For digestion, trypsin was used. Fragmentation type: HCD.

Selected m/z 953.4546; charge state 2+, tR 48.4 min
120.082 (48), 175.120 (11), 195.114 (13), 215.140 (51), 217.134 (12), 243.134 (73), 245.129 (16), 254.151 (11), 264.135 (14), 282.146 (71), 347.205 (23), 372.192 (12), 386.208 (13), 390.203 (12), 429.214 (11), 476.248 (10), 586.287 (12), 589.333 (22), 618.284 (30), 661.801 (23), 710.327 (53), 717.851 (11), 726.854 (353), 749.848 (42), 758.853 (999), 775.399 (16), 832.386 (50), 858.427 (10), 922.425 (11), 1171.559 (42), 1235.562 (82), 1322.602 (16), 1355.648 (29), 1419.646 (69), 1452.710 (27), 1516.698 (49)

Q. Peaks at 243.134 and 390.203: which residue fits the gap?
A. The observed gap, 147.069, agrees with the residue mass of phenylalanine (F), 147.068.

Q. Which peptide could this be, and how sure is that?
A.
1. ELFPPSPSEM[Oxidation]GELEATR, 99%

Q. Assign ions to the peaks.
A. y14²⁺ 758.85, y14-CH4SO²⁺ 726.85, y11 1235.56, b2 243.13, internal PPS 282.15, y13 1419.65, y13²⁺ 710.33, a2 215.14, y15²⁺ 832.39, y14 1516.70, immonium F 120.08, y11-CH4SO 1171.56, y14-H2O²⁺ 749.85, y11²⁺ 618.28, y13-CH4SO 1355.65, y14-CH4SO 1452.71, y3 347.21, y12²⁺ 661.80, y5 589.33, y7 775.40, y12 1322.60, internal FP 245.13, internal PPS-H2O 264.14, internal PP 195.11, internal FP-CO 217.13, b3-H2O 372.19, b3 390.20, y11-CH4SO²⁺ 586.29, internal FPPS 429.21, y8 922.43, y1 175.12, y4 476.25

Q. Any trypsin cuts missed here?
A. It has none.